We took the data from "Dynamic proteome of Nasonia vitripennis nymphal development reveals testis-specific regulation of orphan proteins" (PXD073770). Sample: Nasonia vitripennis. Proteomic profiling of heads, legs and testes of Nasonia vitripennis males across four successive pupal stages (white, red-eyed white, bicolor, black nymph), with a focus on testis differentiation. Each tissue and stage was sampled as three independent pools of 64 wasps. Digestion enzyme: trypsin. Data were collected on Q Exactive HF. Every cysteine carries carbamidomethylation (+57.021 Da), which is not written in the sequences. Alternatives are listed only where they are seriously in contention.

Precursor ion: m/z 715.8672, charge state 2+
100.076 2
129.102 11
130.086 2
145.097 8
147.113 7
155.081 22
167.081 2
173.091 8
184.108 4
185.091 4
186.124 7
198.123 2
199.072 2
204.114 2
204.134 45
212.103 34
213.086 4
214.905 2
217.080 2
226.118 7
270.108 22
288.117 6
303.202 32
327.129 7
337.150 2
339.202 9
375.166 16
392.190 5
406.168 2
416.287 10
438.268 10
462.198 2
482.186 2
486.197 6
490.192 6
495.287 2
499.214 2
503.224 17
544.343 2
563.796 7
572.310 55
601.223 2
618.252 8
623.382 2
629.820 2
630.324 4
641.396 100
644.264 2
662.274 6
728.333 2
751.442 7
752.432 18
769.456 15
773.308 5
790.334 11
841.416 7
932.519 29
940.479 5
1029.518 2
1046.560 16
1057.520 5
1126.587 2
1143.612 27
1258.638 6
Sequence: ATDPNYQPQIVGK, confident
Mods: none
Matched intensity: 91%
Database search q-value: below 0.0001
From protein: Beta-ureidopropionase (100113520, A0A7M7G525)
Protein positions: 366-378
Taxon: Nasonia vitripennis
Residues the ladder does not order: A1-T2
Explained peaks: 129.102 is y1-H2O+ | 130.086 is y1-NH3+ | 145.097 is a2+ | 147.113 is y1+ | 155.081 is b2-H2O+ | 173.091 is b2+ | 184.108 is PN-CO internal | 185.091 is DP-CO internal | 186.124 is y2-H2O+ | 198.123 is QP-CO internal | 199.072 is TD-H2O internal | 204.134 is y2+ | 212.103 is PN internal | 213.086 is DP internal | 217.080 is TD internal | 226.118 is QP internal | 270.108 is b3-H2O+ | 288.117 is b3+ | 303.202 is y3+ | 327.129 is DPN internal | 339.202 is PQI internal | 375.166 is PNY internal | 406.168 is NYQ internal | 416.287 is y4+ | 438.268 is PQIV internal | 482.186 is b5-NH3+ | 490.192 is DPNY internal | 499.214 is b5+ | 503.224 is PNYQ internal | 544.343 is y5+ | 563.796 is y10-NH3++ | 572.310 is y10++ | 629.820 is y11++ | 641.396 is y6+ | 644.264 is b6-H2O+ | 662.274 is b6+ | 728.333 is PNYQPQ internal | 752.432 is y7-NH3+ | 769.456 is y7+ | 773.308 is b7-NH3+ | 790.334 is b7+ | 932.519 is y8+ | 1046.560 is y9+ | 1126.587 is y10-NH3+ | 1143.612 is y10+ | 1258.638 is y11+